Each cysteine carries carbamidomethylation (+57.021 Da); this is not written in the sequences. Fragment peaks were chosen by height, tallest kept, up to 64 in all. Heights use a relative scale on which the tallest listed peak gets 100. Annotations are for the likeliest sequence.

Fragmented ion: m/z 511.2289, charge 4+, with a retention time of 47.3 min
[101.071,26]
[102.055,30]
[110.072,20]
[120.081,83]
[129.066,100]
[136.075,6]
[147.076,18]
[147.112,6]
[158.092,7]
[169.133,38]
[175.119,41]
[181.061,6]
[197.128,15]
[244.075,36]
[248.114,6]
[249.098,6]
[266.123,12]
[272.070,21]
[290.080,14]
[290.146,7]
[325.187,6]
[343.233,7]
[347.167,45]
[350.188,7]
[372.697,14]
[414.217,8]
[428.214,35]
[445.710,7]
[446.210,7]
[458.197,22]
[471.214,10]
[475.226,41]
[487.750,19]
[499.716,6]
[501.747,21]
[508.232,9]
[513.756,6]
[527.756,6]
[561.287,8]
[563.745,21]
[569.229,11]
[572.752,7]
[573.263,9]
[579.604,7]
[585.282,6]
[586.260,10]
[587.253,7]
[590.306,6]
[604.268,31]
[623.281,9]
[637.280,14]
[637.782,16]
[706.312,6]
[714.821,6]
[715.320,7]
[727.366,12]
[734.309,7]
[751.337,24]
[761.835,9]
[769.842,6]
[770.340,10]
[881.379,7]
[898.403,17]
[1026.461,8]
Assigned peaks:
ion	m/z
y1+ +R	175.119
y2+ +D	290.146
y3+ +G	347.167
y4+ +Q	475.226
y5+ +E	604.268
y6+ +F	751.337
y7+ +F	898.403
y8+ +Q	1026.461
y11++ +HQH	714.821
b2+ +EC	290.080
b9++	572.752
y1-NH3+	158.092
y4-NH3+	458.197
y5-H2O+	586.260
y6-NH3+	734.309
y7-NH3+	881.379
y9-H2O++	573.263
y11-NH3++	706.312
y12-H2O++	769.842
y12-NH3++	770.340
b2-H2O+	272.070
b8-H2O++	499.716
b9-H2O++	563.745
b10-H2O++	637.280
a1+	102.055
PV-CO internal	169.133
PV internal	197.128
QH internal	266.123
PVQ internal	325.187
PVQHQ internal	590.306
PVQHQH internal	727.366
Imm-Q	101.071
Imm-H	110.072
Imm-F	120.081
b10-H2O++ 13C	637.782
y11++ 13C	715.320
Candidate: ECPVQHQHQFFEQGDR
ID confidence: confident
Next best: none in contention
Modifications: only the fixed ones
Chemical formula: C87H124N28O28S
Calculated monoisotopic mass: 2040.8861 Da
Share of listed intensity explained: 63%
Observed mass: 2040.886 Da

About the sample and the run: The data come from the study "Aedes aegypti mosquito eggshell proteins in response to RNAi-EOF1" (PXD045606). The sample was sourced from Aedes aegypti aegypti. Sample details: material: eggshell from mature ovarian follicles; extract: 6 M guanidine hydrochloride extraction, gel band; time: 4 days after blood meal. The protease used was trypsin. MS/MS acquired on Q Exactive Plus.